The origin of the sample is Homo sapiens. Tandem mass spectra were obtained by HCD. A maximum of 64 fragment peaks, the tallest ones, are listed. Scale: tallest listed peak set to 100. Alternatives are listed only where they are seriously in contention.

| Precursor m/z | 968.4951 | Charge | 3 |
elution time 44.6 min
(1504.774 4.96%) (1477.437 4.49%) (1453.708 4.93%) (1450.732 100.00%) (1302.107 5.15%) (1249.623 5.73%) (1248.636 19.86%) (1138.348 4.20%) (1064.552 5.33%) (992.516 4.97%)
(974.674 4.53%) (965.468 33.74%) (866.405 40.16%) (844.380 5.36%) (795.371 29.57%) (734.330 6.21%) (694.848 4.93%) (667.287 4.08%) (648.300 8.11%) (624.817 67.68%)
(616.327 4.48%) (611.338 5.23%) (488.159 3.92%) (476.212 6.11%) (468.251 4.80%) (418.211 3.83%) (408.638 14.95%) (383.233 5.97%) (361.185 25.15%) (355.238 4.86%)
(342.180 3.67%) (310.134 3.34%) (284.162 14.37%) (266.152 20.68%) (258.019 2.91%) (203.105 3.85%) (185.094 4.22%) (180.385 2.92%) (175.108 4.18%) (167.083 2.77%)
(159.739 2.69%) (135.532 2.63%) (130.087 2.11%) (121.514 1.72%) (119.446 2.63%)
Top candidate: GKQAKVLENAEGARTTPSVVAFTADGER via the M+1 peak, 50%; or GKQ(deam)AKVLENAEGARTTPSVVAFTADGER, 20%; or GKQAKVLEN(deam)AEGARTTPSVVAFTADGER, 20%
From protein: Stress-70 protein, mitochondrial (HSPA9, P38646); Measured neutral mass: 2902.463 Da (M+1 peak)
Assigned peaks under the best match: [(361.185, "y3"), (476.212, "y4"), (648.300, "y6"), (795.371, "y7"), (866.405, "y8"), (965.468, "y9"), (1064.552, "y10"), (1248.636, "y12"), (624.817, "y12^2+"), (1450.732, "y14"), (167.083, "internal PS-H2O"), (175.108, "internal TT-CO"), (185.094, "internal PS"), (203.105, "internal TT"), (266.152, "internal PSV-H2O"), (284.162, "internal PSV"), (383.233, "internal PSVV")]